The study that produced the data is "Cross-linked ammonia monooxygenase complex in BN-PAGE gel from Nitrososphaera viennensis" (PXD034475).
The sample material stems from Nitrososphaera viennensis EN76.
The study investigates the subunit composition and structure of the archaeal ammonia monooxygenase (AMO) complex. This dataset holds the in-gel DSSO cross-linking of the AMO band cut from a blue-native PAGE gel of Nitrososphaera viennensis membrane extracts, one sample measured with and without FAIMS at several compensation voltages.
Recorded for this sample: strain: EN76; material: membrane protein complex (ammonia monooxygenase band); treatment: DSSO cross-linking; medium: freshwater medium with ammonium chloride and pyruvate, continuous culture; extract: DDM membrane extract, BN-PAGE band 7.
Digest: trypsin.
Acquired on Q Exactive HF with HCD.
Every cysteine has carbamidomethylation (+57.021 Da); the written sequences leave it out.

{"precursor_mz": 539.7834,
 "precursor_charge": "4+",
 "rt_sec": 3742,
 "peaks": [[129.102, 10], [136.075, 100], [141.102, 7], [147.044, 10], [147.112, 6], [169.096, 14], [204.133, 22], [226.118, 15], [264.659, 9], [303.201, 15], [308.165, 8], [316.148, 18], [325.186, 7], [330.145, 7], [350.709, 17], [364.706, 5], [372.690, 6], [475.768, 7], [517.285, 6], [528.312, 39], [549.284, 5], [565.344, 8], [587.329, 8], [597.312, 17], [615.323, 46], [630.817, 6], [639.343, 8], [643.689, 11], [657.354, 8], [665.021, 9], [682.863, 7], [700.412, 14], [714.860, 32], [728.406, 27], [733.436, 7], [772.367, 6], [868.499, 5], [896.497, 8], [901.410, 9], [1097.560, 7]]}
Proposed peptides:
1. YPRPTLPAYM[+15.9949]T[-18.0106]PIEPQVGK - 0.80
Fragment annotation: 129.102 = y1-18; 136.075 = Y immonium; 141.102 = internal-PA-28; 147.112 = y1; 169.096 = internal-PA; 204.133 = y2; 226.118 = internal-PQ; 264.659 = y5^2; 303.201 = y3; 308.165 = b5^2; 325.186 = internal-PQV; 364.706 = b6^2; 475.768 = y9^2; 517.285 = y10-64^2; 528.312 = y5; 549.284 = y10^2; 565.344 = internal-PRPTL; 587.329 = a5; 597.312 = b5-18; 615.323 = b5; 630.817 = y11^2; 639.343 = y6-18; 657.354 = y6; 665.021 = y18^3; 682.863 = y13-64^2; 700.412 = a6; 714.860 = y13^2; 728.406 = b6; 868.499 = a8; 896.497 = b8; 1097.560 = y10